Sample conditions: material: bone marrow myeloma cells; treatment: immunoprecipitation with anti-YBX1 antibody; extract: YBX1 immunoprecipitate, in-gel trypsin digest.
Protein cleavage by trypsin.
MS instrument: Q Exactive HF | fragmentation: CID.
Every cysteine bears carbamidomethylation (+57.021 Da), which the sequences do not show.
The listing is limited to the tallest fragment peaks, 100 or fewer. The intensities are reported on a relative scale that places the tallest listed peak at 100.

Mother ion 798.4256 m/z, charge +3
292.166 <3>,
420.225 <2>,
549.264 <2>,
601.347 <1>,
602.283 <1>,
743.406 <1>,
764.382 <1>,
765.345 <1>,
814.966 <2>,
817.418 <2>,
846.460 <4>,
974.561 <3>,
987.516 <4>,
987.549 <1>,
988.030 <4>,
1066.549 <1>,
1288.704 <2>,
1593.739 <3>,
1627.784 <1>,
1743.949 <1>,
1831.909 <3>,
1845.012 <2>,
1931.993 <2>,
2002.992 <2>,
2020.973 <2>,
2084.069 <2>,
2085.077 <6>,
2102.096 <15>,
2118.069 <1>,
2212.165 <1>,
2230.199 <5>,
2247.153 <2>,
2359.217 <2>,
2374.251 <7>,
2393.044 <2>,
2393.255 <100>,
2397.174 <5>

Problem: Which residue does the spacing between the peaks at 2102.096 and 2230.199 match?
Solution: gap=128.103; residue=lysine (K); residue mass=128.095

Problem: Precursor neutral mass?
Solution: It is 2392.255 Da, since (m/z − 1.00728) × 3 gives that value.

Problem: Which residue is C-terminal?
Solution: K = lysine.

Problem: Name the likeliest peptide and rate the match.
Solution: YKQETDQLVSNLKEENTLLK, probability 0.99

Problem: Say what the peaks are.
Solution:
846.460 y7
974.561 y8
601.347 y10^2
1288.704 y11
814.966 y14^2
1743.949 y15
1845.012 y16
987.516 y17^2
2102.096 y18
2230.199 y19
292.166 b2
420.225 b3
549.264 b4
765.345 b6
2020.973 b17
2247.153 b19
2084.069 y18-18
2085.077 y18-17
2212.165 y19-18
2002.992 b17-18
2393.255 precursor

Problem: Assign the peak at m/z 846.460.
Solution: The peak at m/z 846.460 belongs to y7, i.e. the last 7 residues (EENTLLK), charge 1+.

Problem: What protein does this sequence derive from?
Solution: Unconventional myosin-Va (Myo5a, Q99104), residues 1016 to 1035.

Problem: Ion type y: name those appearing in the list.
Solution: y7, y8, y10, y11, y14, y15, y16, y17, y18 and y19.

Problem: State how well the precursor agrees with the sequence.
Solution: Calculated m/z 798.4235 implies an error of +2.7 ppm.